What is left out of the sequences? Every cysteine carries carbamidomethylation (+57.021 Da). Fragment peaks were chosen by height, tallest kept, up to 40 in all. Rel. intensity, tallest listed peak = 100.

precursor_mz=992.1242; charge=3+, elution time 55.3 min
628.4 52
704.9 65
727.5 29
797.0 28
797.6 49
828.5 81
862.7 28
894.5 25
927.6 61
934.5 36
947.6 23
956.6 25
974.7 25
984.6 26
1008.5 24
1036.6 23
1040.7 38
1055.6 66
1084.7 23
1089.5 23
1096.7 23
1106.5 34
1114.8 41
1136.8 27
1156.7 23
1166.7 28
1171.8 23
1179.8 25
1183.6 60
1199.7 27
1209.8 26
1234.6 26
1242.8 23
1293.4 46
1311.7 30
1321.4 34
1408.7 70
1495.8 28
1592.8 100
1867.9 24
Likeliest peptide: SGSTGPEMFNVGSMPSPQQQVTVGQMHR
Match confidence: very high
Not ruled out: nothing close
Modified residues: none; Theoretical neutral mass: 2973.3531 Da; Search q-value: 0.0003; Taxon: Pogona vitticeps; Precursor neutral mass: 2973.351 Da
Peaks accounted for: 1592.8 (y14), 828.5 (y7), 1408.7 (y12), 1055.6 (y9), 704.9 (y12²⁺), 927.6 (y8), 1183.6 (y10), 628.4 (y5), 1293.4 (y23²⁺), 1114.8 (y20²⁺), 934.5 (y17²⁺), 1321.4 (y24²⁺), 1311.7 (y11), 727.5 (y6), 797.0 (y14²⁺), 862.7 (y15²⁺ or y23³⁺), 1495.8 (y13), 1166.7 (y10-NH3), 1234.6 (b13-NH3), 894.5 (b9), 1008.5 (b10), 1867.9 (y17), 1089.5 (b11-H2O)

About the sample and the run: The sample comes from Pogona vitticeps. The study profiles transcriptome and proteome changes across the hibernation season in a reptile, the central bearded dragon. Brain, heart and skeletal muscle were taken from three male animals per time point; proteomics compared late hibernation with 2 months post-arousal using label-free quantification. Proteins were proteolysed with trypsin. Measurements were performed with Orbitrap Fusion Lumos as the instrument. The fragment scans are low resolution (about ±0.5 m/z).